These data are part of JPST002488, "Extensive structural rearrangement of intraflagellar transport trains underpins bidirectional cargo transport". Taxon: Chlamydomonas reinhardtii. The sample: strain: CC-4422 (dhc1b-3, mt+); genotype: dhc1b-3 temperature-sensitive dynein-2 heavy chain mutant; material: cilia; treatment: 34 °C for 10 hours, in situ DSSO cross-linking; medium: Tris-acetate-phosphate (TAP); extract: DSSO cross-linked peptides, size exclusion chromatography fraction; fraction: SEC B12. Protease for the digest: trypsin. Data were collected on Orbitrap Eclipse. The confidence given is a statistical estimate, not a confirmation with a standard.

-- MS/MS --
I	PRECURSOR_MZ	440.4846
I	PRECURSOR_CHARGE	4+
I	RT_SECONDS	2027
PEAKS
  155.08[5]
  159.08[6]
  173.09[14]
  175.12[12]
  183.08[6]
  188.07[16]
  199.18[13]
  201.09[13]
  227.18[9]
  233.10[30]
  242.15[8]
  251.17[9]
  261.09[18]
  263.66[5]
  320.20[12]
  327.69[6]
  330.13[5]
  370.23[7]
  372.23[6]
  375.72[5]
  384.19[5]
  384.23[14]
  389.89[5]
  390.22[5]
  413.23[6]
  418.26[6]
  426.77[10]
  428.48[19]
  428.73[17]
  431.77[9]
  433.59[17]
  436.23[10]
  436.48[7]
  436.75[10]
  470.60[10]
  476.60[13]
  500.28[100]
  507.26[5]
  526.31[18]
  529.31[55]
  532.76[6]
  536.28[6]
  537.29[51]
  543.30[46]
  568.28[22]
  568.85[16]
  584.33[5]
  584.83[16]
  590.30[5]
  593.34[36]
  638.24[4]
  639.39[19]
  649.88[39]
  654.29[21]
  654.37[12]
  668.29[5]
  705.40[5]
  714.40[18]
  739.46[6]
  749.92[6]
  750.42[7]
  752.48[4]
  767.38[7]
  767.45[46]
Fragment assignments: y1 at 175.12 | y4++ at 251.17 | y6++ at 372.23 | y7++ at 436.75 | y9++ at 529.31 | y10++ at 593.34 | y11++ at 649.88 | y11+++ at 433.59 | y12++ at 714.40 | y12+++ at 476.60 | y13++ at 749.92 | y13+++ at 500.28 | y14+++ at 543.30 | b2 at 261.09 | y10-H2O++ at 584.33 | y10-NH3++ at 584.83 | y12-H2O++ at 705.40 | a2 at 233.10 | prec-NH3++++ at 436.23 | int. EA-CO at 173.09 | int. EA-H2O at 183.08 | int. EA at 201.09 | int. LQ at 242.15 | int. EAE at 330.13 | prec-NH3++++ M+1 at 436.48 | y13++ M+1 at 750.42
Peptide: MEAELQGKELEAVRR
Confidence: 99%
Also possible: none in contention
Monoisotopic mass: 1757.9094 Da; Matched intensity: 54%; Bond coverage: 10 of 14; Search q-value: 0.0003; Protein: Flagellar radial spoke protein 3 (RSP3, P12759); Measured neutral mass: 1757.909 Da; Order not fixed by the main ion series: G7-K8, L10-E11, A12-R14